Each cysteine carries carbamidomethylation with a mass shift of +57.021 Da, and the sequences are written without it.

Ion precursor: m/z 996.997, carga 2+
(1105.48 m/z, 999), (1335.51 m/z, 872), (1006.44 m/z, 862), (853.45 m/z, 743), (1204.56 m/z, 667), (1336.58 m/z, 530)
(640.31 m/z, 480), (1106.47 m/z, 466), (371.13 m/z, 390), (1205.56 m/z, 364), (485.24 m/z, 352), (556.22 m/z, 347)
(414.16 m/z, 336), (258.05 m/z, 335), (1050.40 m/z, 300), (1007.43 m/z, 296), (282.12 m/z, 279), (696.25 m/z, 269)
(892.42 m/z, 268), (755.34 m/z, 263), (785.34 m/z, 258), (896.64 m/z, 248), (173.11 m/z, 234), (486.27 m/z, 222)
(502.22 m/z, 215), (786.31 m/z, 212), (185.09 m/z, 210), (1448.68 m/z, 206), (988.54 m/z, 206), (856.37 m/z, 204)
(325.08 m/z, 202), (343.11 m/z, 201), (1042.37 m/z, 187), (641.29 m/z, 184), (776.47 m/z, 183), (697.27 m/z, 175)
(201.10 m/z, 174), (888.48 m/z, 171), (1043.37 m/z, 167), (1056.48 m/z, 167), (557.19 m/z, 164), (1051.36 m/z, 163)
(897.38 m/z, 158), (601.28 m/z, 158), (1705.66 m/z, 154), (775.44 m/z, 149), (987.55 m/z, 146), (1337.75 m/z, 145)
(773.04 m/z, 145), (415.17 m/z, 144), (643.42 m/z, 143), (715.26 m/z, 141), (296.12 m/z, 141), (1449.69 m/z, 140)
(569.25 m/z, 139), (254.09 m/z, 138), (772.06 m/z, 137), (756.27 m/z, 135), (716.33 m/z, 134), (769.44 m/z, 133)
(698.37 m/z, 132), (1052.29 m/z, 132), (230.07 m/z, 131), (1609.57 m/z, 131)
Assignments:
| m/z | ion |
|---|---|
| 1105.48 | y10 |
| 1335.51 | y12 |
| 1006.44 | y9 |
| 853.45 | y15++ |
| 1204.56 | y11 |
| 1336.58 | y12 isotope |
| 640.31 | y6 |
| 1106.47 | y10 isotope |
| 1205.56 | y11 isotope |
| 1007.43 | y9 isotope |
| 282.12 | y2 |
| 892.42 | y8 |
| 755.34 | y7 |
| 173.11 | a2 |
| 185.09 | y1 |
| 1448.68 | y13 |
| 856.37 | b16++ |
| 641.29 | y6 isotope |
| 201.10 | b2 |
| 888.48 | b8 |
| 897.38 | y16++ |
| 1705.66 | y15 |
| 987.55 | b9 |
| 1449.69 | y13 isotope |
| 569.25 | y5 |
| 756.27 | y7 isotope |
ID: LSSPCIMVVNHDASSIPR(+10)
Certainty: 99%
Lower-ranked matches: -
PTMs: a heavy SILAC label on R18; Chemical formula: C77[13C]6H139N21[15N]4O27S2; Monoisotopic mass: 1991.9796 Da; Bond coverage: 13 of 17; Protein: RNA cytosine C(5)-methyltransferase NSUN2 (NSUN2, Q08J23); Neutral mass: 1991.979 Da

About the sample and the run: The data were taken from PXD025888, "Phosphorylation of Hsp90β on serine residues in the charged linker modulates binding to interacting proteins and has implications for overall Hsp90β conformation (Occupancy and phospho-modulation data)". The analysed material came from Homo sapiens. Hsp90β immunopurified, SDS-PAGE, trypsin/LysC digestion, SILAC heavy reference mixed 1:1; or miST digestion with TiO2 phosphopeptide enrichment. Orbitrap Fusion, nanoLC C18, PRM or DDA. Which instrument? Orbitrap Fusion. MS2 resolution: low (0.5 m/z tolerance).